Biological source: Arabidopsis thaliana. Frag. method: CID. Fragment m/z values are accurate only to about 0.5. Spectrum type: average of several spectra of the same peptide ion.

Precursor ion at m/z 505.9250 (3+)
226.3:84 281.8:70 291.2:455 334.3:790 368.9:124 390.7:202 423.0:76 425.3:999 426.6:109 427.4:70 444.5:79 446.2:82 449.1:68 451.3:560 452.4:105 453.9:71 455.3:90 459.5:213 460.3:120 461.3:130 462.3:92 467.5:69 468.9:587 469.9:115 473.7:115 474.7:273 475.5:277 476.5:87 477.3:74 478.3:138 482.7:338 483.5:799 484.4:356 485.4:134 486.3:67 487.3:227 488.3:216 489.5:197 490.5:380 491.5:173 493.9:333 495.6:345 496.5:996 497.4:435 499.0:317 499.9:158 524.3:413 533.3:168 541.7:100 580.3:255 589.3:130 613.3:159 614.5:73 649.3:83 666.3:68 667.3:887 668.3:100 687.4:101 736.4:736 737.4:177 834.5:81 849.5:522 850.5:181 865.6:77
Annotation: y2^2+ = 226.3; y1 = 291.2; y4^2+ = 334.3; b5^2+ = 368.9; y5^2+ = 390.7; b6^2+ = 425.3; y2 = 451.3; y2 13C = 452.4; b7^2+ = 468.9; b8-18^2+ = 524.3; b8^2+ = 533.3; y3 = 580.3; b4 = 589.3; b9^2+ = 613.3; y4-18 = 649.3; y4 = 667.3; y4 13C = 668.3; b5 = 736.4; b5 13C = 737.4; b6 = 849.5; b6 13C = 850.5
Putative IDs:
1) [iTRAQ4plex]-VSEEFISEC[Carbamidomethyl]K[iTRAQ4plex] - secure, 99%
Calculated monoisotopic mass: 1514.7530 Da; Residues whose order the peaks leave open: V1-E4